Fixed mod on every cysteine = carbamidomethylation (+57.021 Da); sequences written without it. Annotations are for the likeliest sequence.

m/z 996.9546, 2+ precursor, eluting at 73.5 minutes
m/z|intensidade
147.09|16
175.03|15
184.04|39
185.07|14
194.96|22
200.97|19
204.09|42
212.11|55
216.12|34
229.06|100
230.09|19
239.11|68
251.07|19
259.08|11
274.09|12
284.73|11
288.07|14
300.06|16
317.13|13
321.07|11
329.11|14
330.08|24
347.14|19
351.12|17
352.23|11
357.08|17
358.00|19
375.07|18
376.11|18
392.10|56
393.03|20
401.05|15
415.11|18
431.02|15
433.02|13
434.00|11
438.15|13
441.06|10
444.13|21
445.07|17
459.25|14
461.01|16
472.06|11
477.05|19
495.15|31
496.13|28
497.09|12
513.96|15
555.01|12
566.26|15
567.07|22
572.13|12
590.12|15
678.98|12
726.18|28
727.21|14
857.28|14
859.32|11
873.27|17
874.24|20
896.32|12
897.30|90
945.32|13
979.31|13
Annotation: y(1) 147.09 | a(2) 200.97 | y(2) 204.09 | b(2)-NH3 212.11 | b(2) 229.06 | y(3) 351.12 | b(3)-NH3 375.07 | b(3) 392.10 | b(3) isotope 393.03 | y(4) 438.15 | y(5) 495.15 | y(6) 566.26 | b(5)-NH3 590.12 | y(7) 726.18 | y(7) isotope 727.21 | y(8) 873.27
Proposed peptides: {"NNYSQLTNNAFCAGSFGK": "near certain"}
Elemental formula: C85H125N25O29S; Calculated monoisotopic mass: 1991.8796 Da; Precursor mass error: +7.6 ppm; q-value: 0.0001; Protein match: Trypsin, putative (VC_1649, Q9KRJ1); Neutral mass: 1991.895 Da; Order taken from the database: S4-A10

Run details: The study covers Vibrio cholerae O1 biovar El Tor str. N16961 and Vibrio phage ICP1_2006_E. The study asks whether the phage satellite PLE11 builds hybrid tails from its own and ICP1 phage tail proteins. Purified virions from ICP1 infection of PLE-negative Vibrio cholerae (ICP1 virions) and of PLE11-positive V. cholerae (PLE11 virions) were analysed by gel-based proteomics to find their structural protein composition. Experimental condition: strain: ICP1_2006_Dha_E deltaCRISPR deltacas2-3; material: purified ICP1 virions; genotype: PLE-negative host; treatment: infection with ICP1_2006_Dha_E deltaCRISPR deltacas2-3 at MOI 2.5. Proteins were cut into peptides with trypsin. The mass spectrometer used was Orbitrap Fusion Lumos, with HCD as the fragmentation method. Fragments were measured at unit resolution, so match them within 0.5 m/z.